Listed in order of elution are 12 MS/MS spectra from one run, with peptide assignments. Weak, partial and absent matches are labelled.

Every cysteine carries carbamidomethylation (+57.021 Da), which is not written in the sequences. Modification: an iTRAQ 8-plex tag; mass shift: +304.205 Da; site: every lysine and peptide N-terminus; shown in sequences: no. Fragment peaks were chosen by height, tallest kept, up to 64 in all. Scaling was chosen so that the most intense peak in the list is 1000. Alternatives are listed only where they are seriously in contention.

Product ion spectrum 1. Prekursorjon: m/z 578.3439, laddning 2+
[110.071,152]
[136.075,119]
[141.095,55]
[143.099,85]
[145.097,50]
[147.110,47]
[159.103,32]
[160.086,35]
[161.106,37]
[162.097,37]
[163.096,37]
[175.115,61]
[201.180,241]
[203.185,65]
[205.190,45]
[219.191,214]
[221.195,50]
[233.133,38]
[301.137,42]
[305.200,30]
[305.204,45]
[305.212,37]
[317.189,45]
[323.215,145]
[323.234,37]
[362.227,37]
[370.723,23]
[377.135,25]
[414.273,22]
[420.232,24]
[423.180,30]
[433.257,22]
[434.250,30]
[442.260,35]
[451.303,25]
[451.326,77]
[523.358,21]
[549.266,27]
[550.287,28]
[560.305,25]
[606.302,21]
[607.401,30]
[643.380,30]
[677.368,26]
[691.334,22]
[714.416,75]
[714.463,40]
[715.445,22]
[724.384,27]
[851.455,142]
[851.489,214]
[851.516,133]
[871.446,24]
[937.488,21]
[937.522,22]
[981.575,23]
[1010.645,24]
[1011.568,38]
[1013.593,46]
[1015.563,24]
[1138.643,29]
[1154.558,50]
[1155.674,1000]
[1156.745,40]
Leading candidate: HANIVAAR, probability 90%
Order taken from the database: N3-V5
Matched peaks: 110.071 [imm H] | 175.115 [y1] | 317.189 [y3] | 414.273 [a1] | 643.380 [y6] | 714.416 [y7] | 1155.674 [p]

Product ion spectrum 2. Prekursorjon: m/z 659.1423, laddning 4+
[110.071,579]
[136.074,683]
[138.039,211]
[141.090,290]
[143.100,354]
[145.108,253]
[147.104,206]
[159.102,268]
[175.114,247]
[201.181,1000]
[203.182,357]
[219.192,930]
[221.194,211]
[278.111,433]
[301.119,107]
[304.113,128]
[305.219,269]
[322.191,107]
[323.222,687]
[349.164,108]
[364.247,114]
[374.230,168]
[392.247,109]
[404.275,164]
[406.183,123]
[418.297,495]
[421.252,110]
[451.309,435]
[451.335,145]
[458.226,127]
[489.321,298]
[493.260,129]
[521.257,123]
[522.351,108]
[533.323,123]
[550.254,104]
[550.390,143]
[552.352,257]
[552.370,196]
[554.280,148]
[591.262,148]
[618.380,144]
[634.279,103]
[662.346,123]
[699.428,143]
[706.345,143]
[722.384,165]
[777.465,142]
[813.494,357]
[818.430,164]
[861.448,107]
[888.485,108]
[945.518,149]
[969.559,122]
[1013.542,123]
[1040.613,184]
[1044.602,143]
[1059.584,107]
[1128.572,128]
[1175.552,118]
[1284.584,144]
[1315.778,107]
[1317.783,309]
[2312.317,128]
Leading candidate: unidentified

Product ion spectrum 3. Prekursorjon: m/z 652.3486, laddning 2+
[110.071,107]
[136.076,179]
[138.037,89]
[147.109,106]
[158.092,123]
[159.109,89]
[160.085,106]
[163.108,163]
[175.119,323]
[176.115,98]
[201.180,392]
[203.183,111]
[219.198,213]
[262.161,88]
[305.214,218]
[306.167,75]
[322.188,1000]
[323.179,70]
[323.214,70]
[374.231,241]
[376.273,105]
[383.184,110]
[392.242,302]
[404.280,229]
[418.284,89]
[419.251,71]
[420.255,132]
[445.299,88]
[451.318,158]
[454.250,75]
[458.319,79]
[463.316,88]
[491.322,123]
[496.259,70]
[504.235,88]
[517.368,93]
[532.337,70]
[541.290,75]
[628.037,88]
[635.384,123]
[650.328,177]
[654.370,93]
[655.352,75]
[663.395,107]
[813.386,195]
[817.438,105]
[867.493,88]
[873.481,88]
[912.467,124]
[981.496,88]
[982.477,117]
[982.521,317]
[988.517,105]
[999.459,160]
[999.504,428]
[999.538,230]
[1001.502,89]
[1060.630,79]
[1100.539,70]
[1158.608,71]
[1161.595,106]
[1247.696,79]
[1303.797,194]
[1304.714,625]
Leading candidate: SVYVGGDFR, probability 80%
Matched peaks: 136.076 [imm Y] | 158.092 [y1-NH3] | 175.119 [y1] | 305.214 [intact tag] | 322.188 [y2] | 392.242 [b1] | 463.316 [a2] | 491.322 [b2] | 650.328 [y6] | 654.370 [b3] | 813.386 [y7] | 867.493 [b6] | 912.467 [y8] | 982.521 [b7]

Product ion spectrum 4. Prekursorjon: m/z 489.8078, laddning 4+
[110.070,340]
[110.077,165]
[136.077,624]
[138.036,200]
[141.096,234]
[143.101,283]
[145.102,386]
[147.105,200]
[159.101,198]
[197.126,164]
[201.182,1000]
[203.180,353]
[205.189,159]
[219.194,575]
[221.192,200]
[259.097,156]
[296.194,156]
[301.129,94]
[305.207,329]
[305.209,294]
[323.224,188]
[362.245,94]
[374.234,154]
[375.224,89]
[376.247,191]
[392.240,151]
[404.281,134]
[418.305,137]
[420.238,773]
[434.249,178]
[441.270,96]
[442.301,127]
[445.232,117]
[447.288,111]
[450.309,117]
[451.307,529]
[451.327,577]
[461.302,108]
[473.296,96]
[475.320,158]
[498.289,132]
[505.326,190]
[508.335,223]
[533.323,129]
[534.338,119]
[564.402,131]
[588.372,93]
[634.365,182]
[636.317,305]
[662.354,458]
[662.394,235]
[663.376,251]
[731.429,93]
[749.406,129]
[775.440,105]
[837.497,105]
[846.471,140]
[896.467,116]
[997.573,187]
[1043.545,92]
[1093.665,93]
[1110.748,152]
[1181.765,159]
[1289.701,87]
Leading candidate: DLELANLKK, probability 75%
Matched peaks: 305.209 [intact tag] | 392.240 [a1] | 420.238 [b1] | 442.301 [y2++] | 451.327 [y1] | 505.326 [a2] | 533.323 [b2] | 634.365 [a3] | 662.354 [b3] | 775.440 [b4] | 846.471 [b5] | 1110.748 [y4] | 1181.765 [y5]

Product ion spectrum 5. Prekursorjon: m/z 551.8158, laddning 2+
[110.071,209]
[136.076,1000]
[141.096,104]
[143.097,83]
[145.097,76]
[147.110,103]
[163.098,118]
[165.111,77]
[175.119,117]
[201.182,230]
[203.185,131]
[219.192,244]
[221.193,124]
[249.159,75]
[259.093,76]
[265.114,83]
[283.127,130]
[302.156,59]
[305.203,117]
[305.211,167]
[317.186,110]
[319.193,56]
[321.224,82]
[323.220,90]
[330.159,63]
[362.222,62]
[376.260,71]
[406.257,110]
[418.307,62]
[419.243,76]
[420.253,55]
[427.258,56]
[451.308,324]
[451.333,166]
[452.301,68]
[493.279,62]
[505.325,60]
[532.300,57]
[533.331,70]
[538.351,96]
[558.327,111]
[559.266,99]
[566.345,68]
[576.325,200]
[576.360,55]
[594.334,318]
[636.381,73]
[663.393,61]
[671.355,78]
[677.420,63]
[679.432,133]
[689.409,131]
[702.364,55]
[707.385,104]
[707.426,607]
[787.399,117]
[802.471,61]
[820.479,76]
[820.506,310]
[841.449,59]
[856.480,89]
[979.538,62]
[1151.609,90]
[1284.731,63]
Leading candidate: unidentified

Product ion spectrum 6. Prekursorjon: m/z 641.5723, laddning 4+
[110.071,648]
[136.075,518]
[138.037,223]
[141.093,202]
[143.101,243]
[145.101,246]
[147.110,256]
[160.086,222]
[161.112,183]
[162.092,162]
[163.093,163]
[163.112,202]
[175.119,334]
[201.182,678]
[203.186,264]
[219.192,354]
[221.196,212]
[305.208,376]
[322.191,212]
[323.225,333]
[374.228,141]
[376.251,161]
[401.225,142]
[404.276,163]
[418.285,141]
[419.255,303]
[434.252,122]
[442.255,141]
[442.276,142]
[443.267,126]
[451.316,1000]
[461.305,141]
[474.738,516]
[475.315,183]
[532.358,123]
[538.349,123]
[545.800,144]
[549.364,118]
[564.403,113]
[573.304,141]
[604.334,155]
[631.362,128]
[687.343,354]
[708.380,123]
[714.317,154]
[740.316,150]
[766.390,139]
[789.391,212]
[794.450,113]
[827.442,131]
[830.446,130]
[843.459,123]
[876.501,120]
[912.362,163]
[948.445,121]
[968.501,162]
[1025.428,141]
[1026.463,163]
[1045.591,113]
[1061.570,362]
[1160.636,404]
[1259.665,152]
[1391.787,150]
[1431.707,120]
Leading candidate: no confident match

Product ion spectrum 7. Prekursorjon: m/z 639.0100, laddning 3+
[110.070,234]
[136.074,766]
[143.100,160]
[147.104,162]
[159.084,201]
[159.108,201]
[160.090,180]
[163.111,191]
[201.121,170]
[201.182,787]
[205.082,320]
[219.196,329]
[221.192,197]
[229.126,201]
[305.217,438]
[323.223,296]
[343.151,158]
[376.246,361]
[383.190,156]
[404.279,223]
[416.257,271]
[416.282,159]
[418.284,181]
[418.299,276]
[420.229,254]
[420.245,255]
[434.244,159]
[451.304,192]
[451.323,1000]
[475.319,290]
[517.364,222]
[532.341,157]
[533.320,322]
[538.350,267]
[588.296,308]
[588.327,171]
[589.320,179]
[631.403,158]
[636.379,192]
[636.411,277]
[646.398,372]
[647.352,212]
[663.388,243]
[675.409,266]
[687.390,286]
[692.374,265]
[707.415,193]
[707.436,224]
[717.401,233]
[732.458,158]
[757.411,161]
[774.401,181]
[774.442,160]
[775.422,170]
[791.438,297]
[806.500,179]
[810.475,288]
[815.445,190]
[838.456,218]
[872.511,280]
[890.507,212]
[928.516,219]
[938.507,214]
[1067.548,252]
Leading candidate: LDSRNCPETSK, probability 50%
Matched peaks: 305.217 [intact tag] | 418.299 [b1] | 451.323 [y1] | 533.320 [b2] | 538.350 [y2] | 872.511 [b5-H2O] | 890.507 [b5]

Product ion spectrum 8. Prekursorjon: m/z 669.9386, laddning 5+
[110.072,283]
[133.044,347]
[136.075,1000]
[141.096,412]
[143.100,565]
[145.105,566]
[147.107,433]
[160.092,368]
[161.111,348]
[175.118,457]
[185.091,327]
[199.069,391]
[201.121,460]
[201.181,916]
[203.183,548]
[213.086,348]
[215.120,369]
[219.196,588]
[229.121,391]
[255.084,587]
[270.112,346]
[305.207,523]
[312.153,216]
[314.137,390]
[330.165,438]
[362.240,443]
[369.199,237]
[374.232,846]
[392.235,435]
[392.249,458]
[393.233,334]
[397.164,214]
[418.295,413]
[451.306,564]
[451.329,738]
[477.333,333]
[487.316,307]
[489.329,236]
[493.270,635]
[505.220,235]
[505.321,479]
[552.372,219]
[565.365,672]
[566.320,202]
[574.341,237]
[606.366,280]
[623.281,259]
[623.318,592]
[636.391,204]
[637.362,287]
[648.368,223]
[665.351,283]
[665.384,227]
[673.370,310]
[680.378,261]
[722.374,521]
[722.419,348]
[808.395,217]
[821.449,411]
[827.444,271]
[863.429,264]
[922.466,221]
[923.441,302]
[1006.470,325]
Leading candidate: unidentified

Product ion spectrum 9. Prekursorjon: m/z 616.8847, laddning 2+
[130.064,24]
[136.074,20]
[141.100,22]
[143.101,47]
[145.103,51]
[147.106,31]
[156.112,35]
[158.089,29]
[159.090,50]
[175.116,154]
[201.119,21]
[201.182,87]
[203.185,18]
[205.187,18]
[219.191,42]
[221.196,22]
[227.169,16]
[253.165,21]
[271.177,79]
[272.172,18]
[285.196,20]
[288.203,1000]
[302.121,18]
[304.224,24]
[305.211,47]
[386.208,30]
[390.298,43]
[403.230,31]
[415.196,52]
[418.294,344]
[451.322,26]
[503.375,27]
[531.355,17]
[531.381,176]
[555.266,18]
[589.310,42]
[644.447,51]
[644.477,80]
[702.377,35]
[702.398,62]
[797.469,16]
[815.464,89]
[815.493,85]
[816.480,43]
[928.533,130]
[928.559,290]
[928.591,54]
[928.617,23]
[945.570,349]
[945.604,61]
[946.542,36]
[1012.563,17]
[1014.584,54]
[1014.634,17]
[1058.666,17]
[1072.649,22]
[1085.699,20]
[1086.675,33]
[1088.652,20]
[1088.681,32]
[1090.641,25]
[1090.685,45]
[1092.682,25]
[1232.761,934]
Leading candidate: LIIWDLR, probability 35% or LLIWDLR, probability 35%
These differ only by I and L, which have the same mass.
Matched peaks for the first candidate: 159.090 [imm W] | 175.116 [y1] | 271.177 [y2-NH3] | 288.203 [y2] | 305.211 [intact tag] | 386.208 [y3-NH3] | 390.298 [a1] | 403.230 [y3] | 415.196 [internal IWD] | 418.294 [b1] | 531.381 [b2] | 589.310 [y4] | 644.477 [b3] | 702.398 [y5] | 797.469 [y6-H2O] | 815.464 [y6] | 945.570 [b5] | 1058.666 [b6] | 1232.761 [p]

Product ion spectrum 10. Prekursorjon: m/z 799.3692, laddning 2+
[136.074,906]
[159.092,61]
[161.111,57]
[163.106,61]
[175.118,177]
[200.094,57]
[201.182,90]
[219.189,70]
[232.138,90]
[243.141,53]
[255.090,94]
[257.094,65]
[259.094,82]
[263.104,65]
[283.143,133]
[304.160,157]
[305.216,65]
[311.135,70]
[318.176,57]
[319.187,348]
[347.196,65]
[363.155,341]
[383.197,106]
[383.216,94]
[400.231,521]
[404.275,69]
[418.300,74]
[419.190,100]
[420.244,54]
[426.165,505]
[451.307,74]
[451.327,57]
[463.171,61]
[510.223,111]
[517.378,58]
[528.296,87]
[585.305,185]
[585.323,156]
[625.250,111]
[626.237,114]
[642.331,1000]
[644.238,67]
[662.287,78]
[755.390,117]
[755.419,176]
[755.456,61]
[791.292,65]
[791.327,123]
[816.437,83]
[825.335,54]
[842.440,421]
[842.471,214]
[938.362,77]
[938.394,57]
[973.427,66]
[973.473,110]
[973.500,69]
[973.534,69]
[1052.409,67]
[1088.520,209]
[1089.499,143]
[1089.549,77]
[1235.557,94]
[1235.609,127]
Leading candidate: none found

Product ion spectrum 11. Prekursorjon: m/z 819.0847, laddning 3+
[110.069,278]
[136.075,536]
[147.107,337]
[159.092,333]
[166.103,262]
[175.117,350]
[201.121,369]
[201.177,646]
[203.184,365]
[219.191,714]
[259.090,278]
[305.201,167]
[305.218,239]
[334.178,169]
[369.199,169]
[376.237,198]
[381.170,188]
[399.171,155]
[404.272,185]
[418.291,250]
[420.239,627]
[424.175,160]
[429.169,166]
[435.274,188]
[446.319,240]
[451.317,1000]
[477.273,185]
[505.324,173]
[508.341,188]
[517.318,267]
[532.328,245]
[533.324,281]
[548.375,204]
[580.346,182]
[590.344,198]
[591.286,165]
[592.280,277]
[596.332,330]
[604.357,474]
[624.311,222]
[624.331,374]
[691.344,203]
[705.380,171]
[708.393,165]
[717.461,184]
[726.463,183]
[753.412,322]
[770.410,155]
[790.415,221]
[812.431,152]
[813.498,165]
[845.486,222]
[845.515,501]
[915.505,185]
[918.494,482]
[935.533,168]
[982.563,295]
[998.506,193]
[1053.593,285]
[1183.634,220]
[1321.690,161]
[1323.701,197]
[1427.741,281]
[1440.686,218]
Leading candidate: LDRSNLRWCEVFDIGDR, probability 60%
Matched peaks: 159.092 [imm W] | 175.117 [y1] | 418.291 [b1] | 505.324 [a2] | 533.324 [b2] | 580.346 [b7++] | 753.412 [b9++] | 998.506 [b13++]

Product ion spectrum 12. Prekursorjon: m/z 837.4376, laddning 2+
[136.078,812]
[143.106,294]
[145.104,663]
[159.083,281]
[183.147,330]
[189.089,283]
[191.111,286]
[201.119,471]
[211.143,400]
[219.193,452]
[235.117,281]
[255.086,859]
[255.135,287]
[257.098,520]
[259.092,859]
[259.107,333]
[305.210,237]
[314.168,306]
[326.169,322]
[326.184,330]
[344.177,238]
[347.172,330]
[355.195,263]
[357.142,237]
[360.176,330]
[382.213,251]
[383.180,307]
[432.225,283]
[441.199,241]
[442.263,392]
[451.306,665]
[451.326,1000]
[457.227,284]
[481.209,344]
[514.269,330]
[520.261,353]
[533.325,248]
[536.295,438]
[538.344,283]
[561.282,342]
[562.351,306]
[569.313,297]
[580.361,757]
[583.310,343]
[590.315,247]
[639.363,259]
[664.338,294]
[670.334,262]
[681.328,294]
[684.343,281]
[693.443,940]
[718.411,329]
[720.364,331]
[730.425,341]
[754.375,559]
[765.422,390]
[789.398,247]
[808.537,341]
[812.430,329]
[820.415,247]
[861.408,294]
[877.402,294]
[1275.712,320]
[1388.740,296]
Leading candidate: unidentified

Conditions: The sample was sourced from Arachis hypogaea. Experimental condition: run type: fraction series; material: shell; extract: high-pH reversed-phase peptide fraction; itraq channels: mixed treatment conditions. enzyme=trypsin. Analysis was carried out on TripleTOF 5600.